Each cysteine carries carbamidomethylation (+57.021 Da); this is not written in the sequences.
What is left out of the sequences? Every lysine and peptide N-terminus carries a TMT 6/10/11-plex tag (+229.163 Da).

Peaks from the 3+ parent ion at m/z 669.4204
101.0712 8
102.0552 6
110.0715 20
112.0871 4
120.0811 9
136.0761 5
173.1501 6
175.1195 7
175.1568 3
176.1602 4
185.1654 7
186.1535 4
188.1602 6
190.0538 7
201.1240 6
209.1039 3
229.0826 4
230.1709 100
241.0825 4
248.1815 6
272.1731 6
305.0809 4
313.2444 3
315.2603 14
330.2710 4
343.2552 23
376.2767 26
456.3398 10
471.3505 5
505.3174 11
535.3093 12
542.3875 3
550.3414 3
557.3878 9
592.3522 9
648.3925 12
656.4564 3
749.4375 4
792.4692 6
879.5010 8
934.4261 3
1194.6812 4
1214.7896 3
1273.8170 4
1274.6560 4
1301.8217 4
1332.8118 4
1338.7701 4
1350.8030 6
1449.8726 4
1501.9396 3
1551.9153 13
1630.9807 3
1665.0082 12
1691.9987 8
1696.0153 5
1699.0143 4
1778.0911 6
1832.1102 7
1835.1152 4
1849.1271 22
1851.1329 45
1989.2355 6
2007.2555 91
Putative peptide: LLTVNKSSLSEK (prob. 0.99)
Mods: only the fixed ones
Monoisotopic mass: 2005.2392 Da
Mass error: +0.1 ppm
Explained intensity: 37%
Bond coverage: 10 of 11
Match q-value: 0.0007
From protein: Ubiquitin carboxyl-terminal hydrolase 10 (USP10, Q14694)
Protein positions: 507-518
Neutral mass: 2005.239 Da
What each peak is:
y_1	376.28
y_2	505.32
y_3	592.35
y_5	792.47
y_6	879.50
y_8	1350.80
y_9	1449.87
b_1	343.26
b_2	456.34
b_3	557.39
b_4	656.46
b_7	1214.79
b_8	1301.82
b_10	1501.94
b_11	1630.98
a_1	315.26
E immonium	102.06
cleaved tag	230.17

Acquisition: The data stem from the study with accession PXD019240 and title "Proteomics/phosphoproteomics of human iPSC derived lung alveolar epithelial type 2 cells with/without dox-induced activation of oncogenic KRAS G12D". Species of origin: Homo sapiens. Recorded for this sample: strain: iPSC line with NKX2-1 GFP and SFTPC tdTomato reporters; material: iPSC-derived alveolar epithelial type 2 cells; genotype: doxycycline-inducible KRAS G12D in AAVS1; extract: whole proteome; tmt mix: doxycycline vs vehicle. Digestion protease: trypsin. The instrument was Q Exactive HF-X. Where isotope peaks gave a fragment's charge, it was converted to its singly charged m/z.